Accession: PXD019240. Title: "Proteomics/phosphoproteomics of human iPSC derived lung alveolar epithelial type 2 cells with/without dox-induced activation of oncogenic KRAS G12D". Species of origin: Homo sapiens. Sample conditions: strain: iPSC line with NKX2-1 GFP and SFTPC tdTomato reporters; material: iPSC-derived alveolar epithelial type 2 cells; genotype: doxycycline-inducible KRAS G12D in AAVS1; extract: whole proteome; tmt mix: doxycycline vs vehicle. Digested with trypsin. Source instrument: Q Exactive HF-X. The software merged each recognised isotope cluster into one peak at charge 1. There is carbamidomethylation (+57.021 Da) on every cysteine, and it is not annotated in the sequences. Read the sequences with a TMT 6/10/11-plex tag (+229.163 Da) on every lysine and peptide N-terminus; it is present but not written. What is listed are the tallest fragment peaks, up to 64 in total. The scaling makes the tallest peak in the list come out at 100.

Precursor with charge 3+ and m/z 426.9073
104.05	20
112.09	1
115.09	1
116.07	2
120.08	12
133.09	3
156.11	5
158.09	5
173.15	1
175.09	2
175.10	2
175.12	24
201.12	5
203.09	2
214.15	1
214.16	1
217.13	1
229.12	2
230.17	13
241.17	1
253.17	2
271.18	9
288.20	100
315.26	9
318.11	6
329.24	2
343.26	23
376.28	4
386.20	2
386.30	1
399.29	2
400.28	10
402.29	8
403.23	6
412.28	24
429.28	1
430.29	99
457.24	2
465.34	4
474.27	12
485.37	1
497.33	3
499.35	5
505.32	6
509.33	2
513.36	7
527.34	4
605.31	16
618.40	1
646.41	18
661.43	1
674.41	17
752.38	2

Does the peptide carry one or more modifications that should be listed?
No, there is none to report.

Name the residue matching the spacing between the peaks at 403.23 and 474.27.
The observed gap, 71.04, agrees with the residue mass of alanine (A), 71.04.

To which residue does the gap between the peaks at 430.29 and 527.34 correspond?
The gap equals 97.05 and corresponds to proline (P), which has a residue mass of 97.05.

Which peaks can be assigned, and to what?
104.05  imm. M
112.09  imm. R-NH3
120.08  imm. F
158.09  y1-NH3
175.09  int(MA-CO)
175.12  y1
201.12  int(DI-CO)
203.09  int(MA)
229.12  int(DI)
230.17  whole tag
271.18  y2-NH3
288.20  y2
315.26  a1
318.11  int(MAD)
343.26  b1
386.20  y3-NH3
402.29  a2
403.23  y3
412.28  b2-H2O
430.29  b2
457.24  y4-NH3
474.27  y4
499.35  a3
509.33  b3-H2O
527.34  b3
605.31  y5
646.41  a4
674.41  b4
752.38  y6

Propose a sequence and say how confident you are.
- LSPFMADIR, 99%

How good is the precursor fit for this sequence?
From the calculated m/z, 426.9074, an error of -0.3 ppm follows.